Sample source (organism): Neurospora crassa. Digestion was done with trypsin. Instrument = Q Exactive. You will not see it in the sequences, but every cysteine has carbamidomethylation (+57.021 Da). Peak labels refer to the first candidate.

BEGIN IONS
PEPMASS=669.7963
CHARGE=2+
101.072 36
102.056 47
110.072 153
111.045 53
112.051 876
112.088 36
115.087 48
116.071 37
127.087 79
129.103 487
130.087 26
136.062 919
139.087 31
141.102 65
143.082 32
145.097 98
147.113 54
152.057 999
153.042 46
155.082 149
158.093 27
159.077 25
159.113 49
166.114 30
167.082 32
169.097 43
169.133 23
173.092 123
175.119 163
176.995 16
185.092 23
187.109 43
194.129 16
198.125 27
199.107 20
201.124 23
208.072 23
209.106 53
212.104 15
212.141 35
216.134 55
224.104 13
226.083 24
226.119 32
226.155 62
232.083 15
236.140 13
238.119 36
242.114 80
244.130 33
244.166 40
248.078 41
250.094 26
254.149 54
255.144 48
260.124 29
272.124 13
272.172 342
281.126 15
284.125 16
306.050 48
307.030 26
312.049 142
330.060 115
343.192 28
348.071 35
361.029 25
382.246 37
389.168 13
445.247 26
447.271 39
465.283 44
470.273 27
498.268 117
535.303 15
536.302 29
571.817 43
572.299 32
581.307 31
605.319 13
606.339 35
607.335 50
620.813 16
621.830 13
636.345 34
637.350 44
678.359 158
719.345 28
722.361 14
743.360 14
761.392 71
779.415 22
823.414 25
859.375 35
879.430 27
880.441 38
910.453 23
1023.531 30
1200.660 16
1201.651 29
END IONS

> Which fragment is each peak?
175.119 -> y(1)+, 272.172 -> y(2)+, 498.268 -> y(4)+, 155.082 -> b(2)+, 254.149 -> b(3)+, 382.246 -> b(4)+, 158.093 -> y(1)-NH3+, 255.144 -> y(2)-NH3+, 581.307 -> y(5)-H3PO4+, 678.359 -> y(6)-H3PO4+, 859.375 -> y(7)-H3PO4+, 236.140 -> b(3)-H2O+, 465.283 -> b(5)-H3PO4+, 127.087 -> a(2)+, 226.155 -> a(3)+, 620.813 -> precursor-H3PO4++, 102.056 -> immonium E, 112.088 -> immonium R-NH3

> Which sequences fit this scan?
GPVKT(+79.97)PT(+79.97)PEPR
Confidence: 0.99
Competing matches: none in contention

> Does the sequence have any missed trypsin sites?
n = 1; after K4.

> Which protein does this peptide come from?
DUF4045 domain-containing protein (NCU00219, Q7RXK8), residues 1248 to 1258.

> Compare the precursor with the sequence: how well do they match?
A theoretical m/z of 669.7964 puts the error at -0.1 ppm.